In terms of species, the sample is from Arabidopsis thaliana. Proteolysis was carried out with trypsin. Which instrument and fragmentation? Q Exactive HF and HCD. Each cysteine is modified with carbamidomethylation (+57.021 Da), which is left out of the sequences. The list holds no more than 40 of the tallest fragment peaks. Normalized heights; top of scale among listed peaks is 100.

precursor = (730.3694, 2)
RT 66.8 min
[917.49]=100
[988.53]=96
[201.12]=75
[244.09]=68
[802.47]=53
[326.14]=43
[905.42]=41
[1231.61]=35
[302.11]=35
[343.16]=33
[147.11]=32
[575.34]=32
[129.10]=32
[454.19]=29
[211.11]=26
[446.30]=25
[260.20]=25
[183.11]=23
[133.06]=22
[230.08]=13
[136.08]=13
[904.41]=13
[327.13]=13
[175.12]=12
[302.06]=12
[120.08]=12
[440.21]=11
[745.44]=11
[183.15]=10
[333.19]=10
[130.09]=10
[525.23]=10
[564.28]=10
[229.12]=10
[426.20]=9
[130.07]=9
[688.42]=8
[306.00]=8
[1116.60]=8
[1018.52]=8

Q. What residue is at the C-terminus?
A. That is lysine (K).

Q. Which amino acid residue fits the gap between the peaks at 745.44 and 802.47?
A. The gap comes to 57.03. The residue that fits is glycine (G), residue mass 57.02.

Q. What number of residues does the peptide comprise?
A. The peptide is 14 residues long.

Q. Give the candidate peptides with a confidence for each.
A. EVDQAN(deam)GGIESVIK
Estimated probability: 0.99

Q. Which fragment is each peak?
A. 129.10 is y1-H2O; 130.09 is y1-NH3; 147.11 is y1; 201.12 is a2; 211.11 is b2-H2O; 229.12 is b2; 230.08 is internal-N(deam)GG; 244.09 is internal-DQ; 260.20 is y2; 326.14 is b3-H2O; 343.16 is internal-VDQ; 446.30 is y4; 454.19 is b4-H2O; 525.23 is b5-H2O; 575.34 is y5; 688.42 is y6; 745.44 is y7; 802.47 is y8; 917.49 is y9; 988.53 is y10; 1116.60 is y11; 1231.61 is y12

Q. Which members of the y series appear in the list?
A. y1, y2, y4, y5, y6, y7, y8, y9, y10, y11 and y12.